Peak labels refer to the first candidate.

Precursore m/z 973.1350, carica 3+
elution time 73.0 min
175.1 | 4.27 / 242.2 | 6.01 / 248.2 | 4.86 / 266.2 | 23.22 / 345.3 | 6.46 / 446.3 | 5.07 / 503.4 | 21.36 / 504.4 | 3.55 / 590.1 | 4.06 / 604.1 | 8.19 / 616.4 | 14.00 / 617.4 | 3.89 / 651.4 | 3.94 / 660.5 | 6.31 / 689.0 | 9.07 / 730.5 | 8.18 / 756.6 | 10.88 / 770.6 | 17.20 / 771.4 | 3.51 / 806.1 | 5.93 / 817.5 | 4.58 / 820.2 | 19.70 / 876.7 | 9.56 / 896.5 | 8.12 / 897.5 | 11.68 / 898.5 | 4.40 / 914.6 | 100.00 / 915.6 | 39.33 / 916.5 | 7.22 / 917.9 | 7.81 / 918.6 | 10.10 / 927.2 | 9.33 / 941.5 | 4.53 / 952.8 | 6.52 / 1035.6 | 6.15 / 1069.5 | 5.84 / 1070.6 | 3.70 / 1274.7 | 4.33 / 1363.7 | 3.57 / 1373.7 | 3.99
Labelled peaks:
  914.6 y9
  915.6 y9+i
  266.2 b3
  503.4 y5
  820.2 b14^2
  770.6 b13^2
  616.4 y6
  897.5 y9-17
  876.7 b15^2
  927.2 b16^2
  689.0 b12^2
  604.1 b10^2
  730.5 y7
  896.5 y9-18
  345.3 y3
  660.5 b11^2
  1069.5 b9
  446.3 y4
  248.2 b3-18
  817.5 y8
  941.5 b8
  898.5 y9-17+i
  175.1 y1
  617.4 y6+i
  1070.6 b9+i
  504.4 y5+i
Candidate sequences:
#1 AGHPFMWNQHLGYVLTC[+47.9847]PSNLGTGLR [0.90]
PTMs: trioxidation on C17 | Monoisotopic mass: 2916.3800 Da | Share of listed intensity explained: 81% | Protein match: Creatine kinase M-type (CKM, P06732) | Location: 267-292 | Organism: Homo sapiens | Residues the ladder does not order: A1-H3, P4-N8, G24-L25

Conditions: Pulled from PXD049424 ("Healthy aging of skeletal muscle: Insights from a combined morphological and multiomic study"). Sample from Homo sapiens. The sample: material: skeletal muscle biopsy; clinical group: healthy (no neuromuscular disorder); extract: whole tissue protein lysate, tryptic digest. Proteins were subjected to digestion with trypsin. Instrument: Orbitrap Fusion Lumos (fragmentation by HCD). Fragment m/z values are accurate only to about 0.5.